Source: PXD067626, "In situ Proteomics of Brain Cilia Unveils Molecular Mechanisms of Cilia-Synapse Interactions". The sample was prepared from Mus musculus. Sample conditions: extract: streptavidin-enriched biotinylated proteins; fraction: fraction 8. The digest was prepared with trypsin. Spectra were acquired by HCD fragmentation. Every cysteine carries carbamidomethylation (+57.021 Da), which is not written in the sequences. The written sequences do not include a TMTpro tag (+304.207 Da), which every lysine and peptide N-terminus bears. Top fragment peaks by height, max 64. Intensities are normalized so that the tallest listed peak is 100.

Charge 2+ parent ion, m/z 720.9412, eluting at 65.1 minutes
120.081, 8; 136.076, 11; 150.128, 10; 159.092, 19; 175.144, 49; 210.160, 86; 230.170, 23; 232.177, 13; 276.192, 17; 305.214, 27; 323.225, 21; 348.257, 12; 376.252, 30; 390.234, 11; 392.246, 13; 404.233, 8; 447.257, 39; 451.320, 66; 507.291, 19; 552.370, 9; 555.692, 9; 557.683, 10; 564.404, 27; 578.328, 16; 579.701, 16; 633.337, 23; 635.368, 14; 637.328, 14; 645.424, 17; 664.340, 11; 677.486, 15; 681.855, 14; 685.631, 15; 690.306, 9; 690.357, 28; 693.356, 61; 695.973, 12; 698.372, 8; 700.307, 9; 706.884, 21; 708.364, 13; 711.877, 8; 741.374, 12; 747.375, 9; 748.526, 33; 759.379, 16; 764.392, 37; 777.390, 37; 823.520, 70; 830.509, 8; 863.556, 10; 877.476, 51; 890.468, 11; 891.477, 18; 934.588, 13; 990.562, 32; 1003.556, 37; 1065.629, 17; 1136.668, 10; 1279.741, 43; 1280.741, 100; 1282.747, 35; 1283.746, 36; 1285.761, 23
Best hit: AMADALLK (99%)
Calculated monoisotopic mass: 1439.8667 Da; Precursor error: +0.8 ppm; Bond coverage: 7 of 7; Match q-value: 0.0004; Protein match: Serine hydroxymethyltransferase, mitochondrial (Shmt2, Q9CZN7); Position in protein: 360-367; Taxon: Mus musculus; Precursor neutral mass: 1439.868 Da; Residues the ladder does not order: none
Peaks accounted for: y1 451.320; y2 564.404; y3 677.486; y4 748.526; y5 863.556; y6 934.588; y7 1065.629; b1 376.252; b2 507.291; b3 578.328; b4 693.356; b5 764.392; b6 877.476; b7 990.562; a1 348.257; cleaved tag 305.214